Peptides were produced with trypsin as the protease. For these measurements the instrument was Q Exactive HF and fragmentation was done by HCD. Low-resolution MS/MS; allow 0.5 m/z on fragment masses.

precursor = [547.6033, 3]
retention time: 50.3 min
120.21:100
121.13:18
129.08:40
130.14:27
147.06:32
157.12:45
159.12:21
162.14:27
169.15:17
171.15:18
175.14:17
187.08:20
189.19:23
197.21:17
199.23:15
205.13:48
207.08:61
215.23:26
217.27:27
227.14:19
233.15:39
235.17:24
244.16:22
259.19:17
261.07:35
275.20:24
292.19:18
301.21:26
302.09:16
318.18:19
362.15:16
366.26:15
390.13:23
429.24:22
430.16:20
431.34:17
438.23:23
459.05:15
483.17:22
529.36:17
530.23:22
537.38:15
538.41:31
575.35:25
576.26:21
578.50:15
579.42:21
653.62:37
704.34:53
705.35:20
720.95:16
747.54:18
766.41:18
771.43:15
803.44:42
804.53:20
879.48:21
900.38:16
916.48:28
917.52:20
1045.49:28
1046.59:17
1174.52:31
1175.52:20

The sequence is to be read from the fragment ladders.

A neutral mass of 1639.788 Da follows from the precursor at m/z 547.6033 with charge 3+.

y series (read from the C-terminus; start 19.018, water plus a proton):
y1 147.06: +128.04 = K/Q
y2 275.20: +128.14 = K/Q
y3 438.23: +163.03 = Y
y4 575.35: +137.12 = H
y5 704.34: +128.99 = E
y6 803.44: +99.10 = V
y7 916.48: +113.04 = L/I
y8 1045.49: +129.01 = E
y9 1174.52: +129.03 = E
Step from the final y ion to the whole peptide (MH+): 466.28 = an unread stretch

Putting the steps together: [466.28]EELVEHY(K/Q)(K/Q). This is not a full sequence. Read L as L or I.

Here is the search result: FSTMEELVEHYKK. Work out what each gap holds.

The gap of 466.28 is FSTM, calculated 466.189.
Its calculated mass is 1639.792 Da, and the precursor gives 1639.788.

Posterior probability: 99%
Annotation:
Imm-F 120.21
y1-18 129.08
y1 147.06
a2 207.08
b2 235.17
y2 275.20
b3-18 318.18
y3 438.23
y7(2+) 459.05
y4 575.35
y10(2+) 653.62
y5 704.34
y5+i 705.35
y12(2+) 747.54
y6 803.44
y6+i 804.53
y7 916.48
y7+i 917.52
y8 1045.49
y8+i 1046.59
y9 1174.52
y9+i 1175.52